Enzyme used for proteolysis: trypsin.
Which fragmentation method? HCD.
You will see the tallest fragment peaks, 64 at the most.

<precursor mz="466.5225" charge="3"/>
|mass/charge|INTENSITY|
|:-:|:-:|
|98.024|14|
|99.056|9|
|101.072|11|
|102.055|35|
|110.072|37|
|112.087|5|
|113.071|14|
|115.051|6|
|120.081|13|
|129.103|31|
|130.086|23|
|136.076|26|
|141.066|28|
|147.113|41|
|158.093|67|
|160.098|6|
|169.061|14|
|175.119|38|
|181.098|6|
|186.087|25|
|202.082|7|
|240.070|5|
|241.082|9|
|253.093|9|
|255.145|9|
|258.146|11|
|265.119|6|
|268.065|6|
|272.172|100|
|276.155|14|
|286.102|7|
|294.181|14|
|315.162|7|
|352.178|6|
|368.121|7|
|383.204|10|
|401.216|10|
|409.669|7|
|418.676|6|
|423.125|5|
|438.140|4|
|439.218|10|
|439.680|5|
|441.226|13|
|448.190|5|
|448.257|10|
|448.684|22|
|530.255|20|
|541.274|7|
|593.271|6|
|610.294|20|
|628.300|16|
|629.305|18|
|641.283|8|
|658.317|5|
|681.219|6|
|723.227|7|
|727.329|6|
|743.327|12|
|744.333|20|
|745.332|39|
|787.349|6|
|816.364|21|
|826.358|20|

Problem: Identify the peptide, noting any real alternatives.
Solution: NDDHEEQEEPR [probable, 90%]

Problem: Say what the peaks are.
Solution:
101.072 → immonium Q
102.055 → immonium E
110.072 → immonium H
112.087 → immonium R-NH3
158.093 → y1-NH3
175.119 → y1
202.082 → a2
255.145 → y2-NH3
272.172 → y2
368.121 → DDH internal
383.204 → y3-H2O
401.216 → y3
530.255 → y4
641.283 → y5-NH3
658.317 → y5
723.227 → b6-NH3

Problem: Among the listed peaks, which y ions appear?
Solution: y1, y2, y3, y4 and y5.